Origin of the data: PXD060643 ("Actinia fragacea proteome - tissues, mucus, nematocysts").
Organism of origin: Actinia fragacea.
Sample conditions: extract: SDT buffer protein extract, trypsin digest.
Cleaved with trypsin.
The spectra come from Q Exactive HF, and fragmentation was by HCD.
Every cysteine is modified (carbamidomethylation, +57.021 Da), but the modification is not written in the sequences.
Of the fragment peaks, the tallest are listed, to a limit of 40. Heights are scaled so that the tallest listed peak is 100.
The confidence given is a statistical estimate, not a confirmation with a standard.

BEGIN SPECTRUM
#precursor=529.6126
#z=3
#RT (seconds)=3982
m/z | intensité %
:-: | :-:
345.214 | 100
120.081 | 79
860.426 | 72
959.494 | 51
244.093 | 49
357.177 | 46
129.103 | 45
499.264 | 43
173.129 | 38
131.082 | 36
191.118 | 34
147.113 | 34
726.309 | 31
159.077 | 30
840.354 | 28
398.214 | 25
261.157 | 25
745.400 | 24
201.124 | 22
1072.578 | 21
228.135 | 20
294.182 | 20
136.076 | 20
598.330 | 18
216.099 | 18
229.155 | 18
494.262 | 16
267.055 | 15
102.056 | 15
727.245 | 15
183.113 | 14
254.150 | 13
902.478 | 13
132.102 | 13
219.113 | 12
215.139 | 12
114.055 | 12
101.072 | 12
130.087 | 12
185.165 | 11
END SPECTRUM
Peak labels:
- 147.113: y1
- 261.157: y2
- 131.082: y2++
- 398.214: y3
- 499.264: y4
- 598.330: y5
- 745.400: y6
- 860.426: y7
- 959.494: y8
- 1072.578: y9
- 159.077: b2
- 129.103: y1-H2O
- 130.087: y1-NH3
- 254.150: b3-H2O
- 173.129: int SL-CO
- 183.113: int SL-H2O
- 201.124: int SL
- 216.099: int NE-CO
- 228.135: int LN
- 244.093: int NE
- 357.177: int LNE
- 102.056: E immonium
- 120.081: F immonium
Sequence: ASLNELVDFVTHNK
Posterior probability: 99%
Close rivals: none close
PTMs: none
Monoisotopic mass: 1585.8100 Da
Error: +3.7 ppm
Share of listed intensity explained: 66%